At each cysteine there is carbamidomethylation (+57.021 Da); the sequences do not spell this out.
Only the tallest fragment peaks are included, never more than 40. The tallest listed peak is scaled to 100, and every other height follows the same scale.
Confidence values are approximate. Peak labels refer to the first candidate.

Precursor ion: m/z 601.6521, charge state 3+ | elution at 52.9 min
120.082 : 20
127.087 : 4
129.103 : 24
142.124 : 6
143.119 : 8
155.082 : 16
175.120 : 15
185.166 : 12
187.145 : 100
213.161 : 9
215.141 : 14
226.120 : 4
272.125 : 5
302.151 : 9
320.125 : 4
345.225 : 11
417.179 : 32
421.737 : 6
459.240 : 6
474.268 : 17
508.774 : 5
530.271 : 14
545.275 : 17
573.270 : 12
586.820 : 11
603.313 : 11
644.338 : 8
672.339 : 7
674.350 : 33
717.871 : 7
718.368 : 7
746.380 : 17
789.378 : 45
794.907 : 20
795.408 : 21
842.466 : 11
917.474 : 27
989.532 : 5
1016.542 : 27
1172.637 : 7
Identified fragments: y1 at 175.120, y3 at 345.225, y4 at 474.268, y5 at 603.313, y6 at 674.350, y7 at 789.378, y8 at 917.474, y8^2 at 459.240, y9 at 1016.542, y9^2 at 508.774, y11 at 1172.637, y11^2 at 586.820, y12^2 at 644.338, y13^2 at 717.871, y14^2 at 746.380, y15^2 at 794.907, y15^3 at 530.271, b2 at 215.141, a2 at 187.145, internal PG-CO at 127.087, internal PG at 155.082, internal DGV at 272.125, internal PGF at 302.151, internal GFD at 320.125, internal PGFD at 417.179, internal PGFDGV at 573.270, F immonium at 120.082, y13^2 iso1 at 718.368, y15^2 iso1 at 795.408
Possible identities: {"TIPGFDGVVKDAEEAVR": "firm"}
Modified residues: none; Theoretical neutral mass: 1801.9210 Da; Cleavages seen: 13 of 16; Protein match: Propionyl-CoA carboxylase alpha chain, mitochondrial (PCCA, P05165); Residues: 191-207; Taxon: Homo sapiens; Stretches of unproven order: T1-I2, G7-V8, A15-V16

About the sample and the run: In terms of species, the sample is from Homo sapiens. Which fragmentation method? HCD.